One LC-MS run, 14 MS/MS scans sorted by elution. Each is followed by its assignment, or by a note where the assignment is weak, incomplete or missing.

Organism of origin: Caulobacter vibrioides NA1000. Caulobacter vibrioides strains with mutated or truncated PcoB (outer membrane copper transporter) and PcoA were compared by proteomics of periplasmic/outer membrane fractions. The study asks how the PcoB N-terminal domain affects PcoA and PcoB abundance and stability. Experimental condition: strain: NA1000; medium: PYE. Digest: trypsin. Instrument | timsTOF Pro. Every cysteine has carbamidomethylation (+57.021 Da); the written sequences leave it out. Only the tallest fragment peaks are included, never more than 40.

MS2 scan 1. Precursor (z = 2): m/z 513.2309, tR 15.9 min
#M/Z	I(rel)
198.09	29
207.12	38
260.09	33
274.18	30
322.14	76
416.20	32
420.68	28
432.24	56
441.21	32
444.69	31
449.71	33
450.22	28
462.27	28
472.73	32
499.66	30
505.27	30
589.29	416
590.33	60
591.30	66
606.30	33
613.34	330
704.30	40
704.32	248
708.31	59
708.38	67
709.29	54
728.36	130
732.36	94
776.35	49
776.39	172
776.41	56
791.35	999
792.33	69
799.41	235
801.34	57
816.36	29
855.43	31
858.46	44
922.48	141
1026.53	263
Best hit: SFSDGEVER
Match confidence: 0.90
Calculated mass: 1024.4462 Da
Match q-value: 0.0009
Species: Caulobacter vibrioides
Order not shown by the fragments: S1-F2, G5-R9
Matched peaks: 589.29 y5, 704.32 y6 +D, 791.35 y7 +S, 322.14 b3 +SFS, 704.30 b7-H2O, 207.12 a2, 260.09 SDG internal

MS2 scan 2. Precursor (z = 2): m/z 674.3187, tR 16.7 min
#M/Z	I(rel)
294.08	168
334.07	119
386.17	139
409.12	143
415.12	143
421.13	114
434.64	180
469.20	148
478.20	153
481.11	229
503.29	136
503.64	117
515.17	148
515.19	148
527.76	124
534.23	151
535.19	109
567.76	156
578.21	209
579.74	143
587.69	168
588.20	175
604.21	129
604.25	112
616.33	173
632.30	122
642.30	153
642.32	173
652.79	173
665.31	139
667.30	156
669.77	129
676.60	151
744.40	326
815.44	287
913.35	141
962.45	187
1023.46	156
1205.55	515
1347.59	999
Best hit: AAAGDM[+15.9949]AGAEQALR
Match confidence: 0.90
Calculated mass: 1346.6249 Da
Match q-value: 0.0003
Species: Caulobacter vibrioides
Order not shown by the fragments: G4-D5, G8-R14
Matched peaks: 744.40 y7, 815.44 y8 +A, 567.76 y11^2+ +GDM[+15.9949], 1205.55 y12 +A, 386.17 b5, 469.20 b6-CH4SO, 515.19 b6-H2O, 642.32 prec-CH4SO^2+, 665.31 prec-H2O^2+

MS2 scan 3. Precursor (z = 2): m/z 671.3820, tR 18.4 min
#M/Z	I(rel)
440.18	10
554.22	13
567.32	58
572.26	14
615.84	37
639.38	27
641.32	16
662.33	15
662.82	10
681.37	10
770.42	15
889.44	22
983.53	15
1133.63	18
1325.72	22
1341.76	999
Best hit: KRVDQAGLDLAR
Match confidence: 0.60
Matched peaks: 983.53 b9, 681.37 b6-NH3, 1341.76 prec

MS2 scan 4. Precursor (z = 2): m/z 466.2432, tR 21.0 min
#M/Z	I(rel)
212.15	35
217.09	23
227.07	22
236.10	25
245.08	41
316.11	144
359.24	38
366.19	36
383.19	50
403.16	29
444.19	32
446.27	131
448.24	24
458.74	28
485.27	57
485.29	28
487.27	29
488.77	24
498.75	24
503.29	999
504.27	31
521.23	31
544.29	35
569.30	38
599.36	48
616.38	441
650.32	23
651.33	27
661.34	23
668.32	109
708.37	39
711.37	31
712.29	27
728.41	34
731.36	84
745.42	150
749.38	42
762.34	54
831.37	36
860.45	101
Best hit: ADEIGSIAR
Match confidence: 0.99
Calculated mass: 930.4771 Da
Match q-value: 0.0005
Species: Caulobacter vibrioides
Order not shown by the fragments: I7-R9
Matched peaks: 359.24 y3 +IAR, 446.27 y4 +S, 503.29 y5 +G, 616.38 y6 +I, 745.42 y7 +E, 860.45 y8 +D, 316.11 b3 +ADE, 668.32 b7-H2O, 227.07 DE-H2O internal, 245.08 DE internal

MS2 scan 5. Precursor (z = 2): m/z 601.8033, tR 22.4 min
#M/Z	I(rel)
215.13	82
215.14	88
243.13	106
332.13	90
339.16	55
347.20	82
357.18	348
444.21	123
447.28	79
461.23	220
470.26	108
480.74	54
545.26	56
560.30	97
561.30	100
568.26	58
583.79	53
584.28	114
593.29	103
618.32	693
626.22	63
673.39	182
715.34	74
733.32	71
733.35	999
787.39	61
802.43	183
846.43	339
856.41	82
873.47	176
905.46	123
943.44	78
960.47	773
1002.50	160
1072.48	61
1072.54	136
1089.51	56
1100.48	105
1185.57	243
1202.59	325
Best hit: LENLDGDVATR
Match confidence: 0.99
Calculated mass: 1201.5939 Da
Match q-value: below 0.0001
Species: Caulobacter vibrioides
Order not shown by the fragments: D7-V8, A9-R11
Matched peaks: 347.20 y3 +ATR, 561.30 y5 +DV, 618.32 y6 +G, 733.35 y7 +D, 846.43 y8 +L, 960.47 y9 +N, 480.74 y9^2+, 1089.51 y10 +E, 545.26 y10^2+, 243.13 b2 +LE, 357.18 b3 +N, 470.26 b4 +L, 856.41 b8, 715.34 y7-H2O, 943.44 y9-NH3, 1072.48 y10-NH3, 339.16 b3-H2O, 568.26 b5-NH3, 215.14 a2, 593.29 prec-NH3^2+, 1202.59 prec

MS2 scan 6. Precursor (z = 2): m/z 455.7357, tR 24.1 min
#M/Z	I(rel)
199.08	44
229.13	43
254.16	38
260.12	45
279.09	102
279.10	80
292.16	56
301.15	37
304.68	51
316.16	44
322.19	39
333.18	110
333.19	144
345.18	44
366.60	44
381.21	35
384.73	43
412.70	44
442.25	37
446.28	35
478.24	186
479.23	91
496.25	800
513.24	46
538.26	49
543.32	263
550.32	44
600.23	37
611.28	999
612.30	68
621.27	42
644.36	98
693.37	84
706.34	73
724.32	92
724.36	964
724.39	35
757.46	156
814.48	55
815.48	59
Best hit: SVLDYASR
Match confidence: 0.99
Calculated mass: 909.4556 Da
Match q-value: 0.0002
Species: Caulobacter vibrioides
Order not shown by the fragments: S1-V2, A6-R8
Matched peaks: 333.19 y3 +ASR, 496.25 y4 +Y, 611.28 y5 +D, 724.36 y6 +L, 316.16 y3-NH3, 478.24 y4-H2O, 479.23 y4-NH3, 706.34 y6-H2O, 279.10 DY internal

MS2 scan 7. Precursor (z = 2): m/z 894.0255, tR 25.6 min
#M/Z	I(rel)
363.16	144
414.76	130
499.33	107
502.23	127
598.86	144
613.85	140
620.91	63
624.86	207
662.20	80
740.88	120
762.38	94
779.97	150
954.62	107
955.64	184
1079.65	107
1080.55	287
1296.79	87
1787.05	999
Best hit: YAQTVQAAPLVKIEKK
Match confidence: 0.60
Matched peaks: 954.62 y8, 363.16 b3 +YAQ, 762.38 b7, 499.33 y4-H2O, 1787.05 prec

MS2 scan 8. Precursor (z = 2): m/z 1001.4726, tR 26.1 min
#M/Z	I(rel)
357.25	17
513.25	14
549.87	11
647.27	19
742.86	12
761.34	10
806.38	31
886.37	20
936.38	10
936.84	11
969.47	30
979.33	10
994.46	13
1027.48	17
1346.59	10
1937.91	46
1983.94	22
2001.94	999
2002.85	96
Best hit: AAMKEQFGYTNEM[+15.9949]QIPK
Match confidence: 0.60
Matched peaks: 357.25 y3 +IPK, 806.38 b7, 513.25 b5-H2O, 969.47 prec-CH4SO^2+, 2001.94 prec

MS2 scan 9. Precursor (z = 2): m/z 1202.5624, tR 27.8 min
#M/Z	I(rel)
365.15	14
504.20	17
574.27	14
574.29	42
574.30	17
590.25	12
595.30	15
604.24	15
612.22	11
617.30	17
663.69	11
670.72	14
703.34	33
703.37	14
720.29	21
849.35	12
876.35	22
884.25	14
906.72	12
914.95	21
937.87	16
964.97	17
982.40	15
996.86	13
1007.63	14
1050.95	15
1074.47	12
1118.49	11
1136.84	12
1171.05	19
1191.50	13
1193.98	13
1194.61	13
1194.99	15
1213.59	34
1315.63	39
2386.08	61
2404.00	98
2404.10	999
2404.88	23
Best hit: AM[+15.9949]EQQNGTTLTPDQAVEQGVDR
Match confidence: 0.90
Calculated mass: 2403.0972 Da
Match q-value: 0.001
Species: Caulobacter vibrioides
Order not shown by the fragments: A1-Q4, N6-T8, T9-T11, P12-V16, Q18-R22
Matched peaks: 574.29 y5, 703.34 y6 +E, 1213.59 y11, 964.97 y18^2+, 604.24 b5, 876.35 b8 +NGT, 2404.10 prec

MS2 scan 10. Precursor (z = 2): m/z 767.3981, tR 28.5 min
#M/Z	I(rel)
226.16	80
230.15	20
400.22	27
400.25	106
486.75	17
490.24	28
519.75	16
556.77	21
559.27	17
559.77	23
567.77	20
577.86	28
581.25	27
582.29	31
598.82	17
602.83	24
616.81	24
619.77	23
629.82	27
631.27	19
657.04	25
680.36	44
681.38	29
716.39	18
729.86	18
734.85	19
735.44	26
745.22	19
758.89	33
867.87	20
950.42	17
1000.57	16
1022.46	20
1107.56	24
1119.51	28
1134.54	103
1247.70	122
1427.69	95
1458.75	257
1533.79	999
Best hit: YLDDSRAEALPKVG
Match confidence: 0.90
Calculated mass: 1532.7835 Da
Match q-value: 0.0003
Species: Caulobacter vibrioides
Order not shown by the fragments: Y1-E8, A9-L10, P11-V13
Matched peaks: 400.25 y4, 950.42 b8, 1134.54 b10 +AL, 567.77 b10^2+, 1458.75 b13 +PKV, 758.89 prec-NH3^2+, 1533.79 prec

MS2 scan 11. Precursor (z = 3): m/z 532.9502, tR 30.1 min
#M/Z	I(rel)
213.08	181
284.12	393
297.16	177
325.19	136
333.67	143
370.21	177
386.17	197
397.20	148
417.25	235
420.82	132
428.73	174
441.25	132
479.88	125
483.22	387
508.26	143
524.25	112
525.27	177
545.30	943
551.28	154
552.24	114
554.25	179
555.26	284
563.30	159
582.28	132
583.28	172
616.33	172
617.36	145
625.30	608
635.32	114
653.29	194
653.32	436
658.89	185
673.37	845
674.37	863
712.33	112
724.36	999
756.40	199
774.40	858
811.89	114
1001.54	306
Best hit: VAAPDAAGAVTGAGALER
Match confidence: 0.99
Calculated mass: 1595.8267 Da
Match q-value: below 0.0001
Species: Caulobacter vibrioides
Order not shown by the fragments: V1-A6, G14-A15, L16-R18
Matched peaks: 417.25 y3 +LER, 545.30 y5 +GA, 616.33 y6 +A, 673.37 y7 +G, 774.40 y8 +T, 1001.54 y11 +GAV, 525.27 b6, 653.32 b8 +AG, 724.36 b9 +A, 756.40 y8-H2O, 428.73 y9-NH3^2+, 563.30 y13-H2O^2+, 635.32 b8-H2O, 483.22 PDAAGA internal

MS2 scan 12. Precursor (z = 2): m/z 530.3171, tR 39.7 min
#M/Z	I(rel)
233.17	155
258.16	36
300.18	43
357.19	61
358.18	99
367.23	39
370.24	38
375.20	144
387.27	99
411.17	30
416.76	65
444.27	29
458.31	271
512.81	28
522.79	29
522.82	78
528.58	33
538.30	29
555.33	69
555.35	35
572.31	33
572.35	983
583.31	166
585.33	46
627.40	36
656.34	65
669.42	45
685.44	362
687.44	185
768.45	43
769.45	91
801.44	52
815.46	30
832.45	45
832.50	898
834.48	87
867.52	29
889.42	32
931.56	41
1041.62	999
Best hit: QVFINALVR
Match confidence: 0.99
Calculated mass: 1058.6237 Da
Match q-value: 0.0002
Species: Caulobacter vibrioides
Order not shown by the fragments: L7-R9
Matched peaks: 387.27 y3 +LVR, 458.31 y4 +A, 572.35 y5 +N, 685.44 y6 +I, 832.50 y7 +F, 416.76 y7^2+, 931.56 y8 +V, 375.20 b3 +QVF, 370.24 y3-NH3, 555.33 y5-NH3, 357.19 b3-H2O, 358.18 b3-NH3, 656.34 b6-NH3, 768.45 b7-H2O

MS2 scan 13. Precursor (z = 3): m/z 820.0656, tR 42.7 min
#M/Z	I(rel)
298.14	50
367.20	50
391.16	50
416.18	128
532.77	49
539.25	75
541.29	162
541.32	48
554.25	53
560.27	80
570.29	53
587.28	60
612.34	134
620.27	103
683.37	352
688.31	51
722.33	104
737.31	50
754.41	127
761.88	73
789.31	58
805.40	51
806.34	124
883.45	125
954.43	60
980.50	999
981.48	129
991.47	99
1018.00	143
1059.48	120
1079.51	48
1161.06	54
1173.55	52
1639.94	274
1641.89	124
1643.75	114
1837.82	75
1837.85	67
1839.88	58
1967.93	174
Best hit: TDAQGFDALASLSSNPEAAAPAEPK
Match confidence: 0.90
Calculated mass: 2457.1660 Da
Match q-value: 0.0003
Species: Caulobacter vibrioides
Order not shown by the fragments: T1-Q4, G5-F6, D7-A8, L9-N15, P21-K25
Matched peaks: 541.29 y5, 612.34 y6 +A, 683.37 y7 +A, 754.41 y8 +A, 883.45 y9 +E, 980.50 y10 +P, 416.18 b4, 620.27 b6 +GF, 806.34 b8 +DA, 761.88 y16-NH3^2+, 789.31 b8-NH3, 1059.48 b11-H2O, 1173.55 b12-NH3, 298.14 PEA internal

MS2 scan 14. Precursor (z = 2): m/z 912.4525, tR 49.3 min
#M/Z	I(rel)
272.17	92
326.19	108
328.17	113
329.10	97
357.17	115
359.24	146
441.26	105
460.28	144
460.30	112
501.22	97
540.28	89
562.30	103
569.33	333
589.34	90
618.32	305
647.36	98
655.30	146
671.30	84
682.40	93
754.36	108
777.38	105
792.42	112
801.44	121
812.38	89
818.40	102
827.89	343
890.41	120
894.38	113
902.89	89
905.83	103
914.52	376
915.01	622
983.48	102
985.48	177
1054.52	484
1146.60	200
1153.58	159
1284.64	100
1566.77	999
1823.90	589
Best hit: AVSPANMVATTYGDWLK
Match confidence: 0.90
Calculated mass: 1822.8924 Da
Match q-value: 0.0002
Species: Caulobacter vibrioides
Order not shown by the fragments: A1-S3, P4-N6, T10-Y12, G13-K17
Matched peaks: 618.32 y5, 983.48 y8 +TTY, 1054.52 y9 +A, 1153.58 y10 +V, 1284.64 y11 +M, 1566.77 y14 +PAN, 540.28 b6, 818.40 y15-H2O^2+, 1823.90 prec